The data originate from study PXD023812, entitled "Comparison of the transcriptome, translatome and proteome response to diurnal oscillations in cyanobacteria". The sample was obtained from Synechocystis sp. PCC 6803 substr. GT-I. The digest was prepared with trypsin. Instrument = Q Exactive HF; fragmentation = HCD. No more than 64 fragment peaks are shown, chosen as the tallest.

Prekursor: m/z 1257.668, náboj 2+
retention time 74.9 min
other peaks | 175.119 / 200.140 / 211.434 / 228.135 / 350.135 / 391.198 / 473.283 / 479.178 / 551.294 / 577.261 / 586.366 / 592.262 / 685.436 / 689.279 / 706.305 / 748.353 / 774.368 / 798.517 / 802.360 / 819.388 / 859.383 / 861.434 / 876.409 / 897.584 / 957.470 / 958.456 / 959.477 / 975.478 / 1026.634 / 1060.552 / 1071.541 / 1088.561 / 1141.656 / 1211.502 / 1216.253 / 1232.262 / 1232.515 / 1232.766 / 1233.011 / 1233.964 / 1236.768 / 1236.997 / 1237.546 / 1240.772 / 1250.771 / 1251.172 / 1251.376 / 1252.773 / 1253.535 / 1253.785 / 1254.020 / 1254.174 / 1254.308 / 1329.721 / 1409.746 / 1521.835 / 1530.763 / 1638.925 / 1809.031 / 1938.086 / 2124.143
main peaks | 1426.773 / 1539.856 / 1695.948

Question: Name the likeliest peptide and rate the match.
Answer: NIYGEELGVLPGMDEVLVLNALR [very high]

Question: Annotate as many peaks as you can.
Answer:
- 1426.773: y13
- 1539.856: y14
- 1695.948: y16
- 975.478: b9
- 1809.031: y17
- 958.456: b9-17
- 1638.925: y15
- 228.135: b2
- 1026.634: y9
- 586.366: y5
- 706.305: b6
- 200.140: a2
- 1329.721: y12
- 819.388: b7
- 876.409: b8
- 479.178: internal-YGEE
- 859.383: b8-17
- 391.198: b3
- 577.261: b5
- 1938.086: y18
- 473.283: y4
- 1088.561: b10
- 802.360: b7-17
- 957.470: b9-18
- 798.517: y7
- 175.119: y1
- 350.135: internal-YGE
- 2124.143: y20
- 689.279: b6-17
- 1141.656: y10
- 685.436: y6
- 1409.746: y13-17
- 1071.541: b10-17
- 897.584: y8
- 1521.835: y14-18